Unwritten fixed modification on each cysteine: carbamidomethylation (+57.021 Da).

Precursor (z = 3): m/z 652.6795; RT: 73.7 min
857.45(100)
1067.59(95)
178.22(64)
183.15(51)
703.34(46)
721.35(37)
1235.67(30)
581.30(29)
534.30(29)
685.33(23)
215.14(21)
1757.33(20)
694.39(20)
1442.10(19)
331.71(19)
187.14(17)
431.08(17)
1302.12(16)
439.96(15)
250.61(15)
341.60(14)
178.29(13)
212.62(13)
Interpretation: LTGSGASFPAPIYLTWFK (0.90)
Modified residues: none
Formula: C96H138N20O24
Precursor error: -1.3 ppm
Explained intensity: 59%
Cleavages seen: 6 of 17
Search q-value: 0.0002
Measured neutral mass: 1955.017 Da
Explained peaks:
  187.14 a2
  215.14 b2
  534.30 y8²⁺
  581.30 y4
  694.39 y5
  703.34 b8-H2O
  721.35 b8
  857.45 y6
  1067.59 y8
  1235.67 y10

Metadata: The protease used was trypsin. Mass spectrometer Orbitrap Fusion Lumos, fragmentation HCD.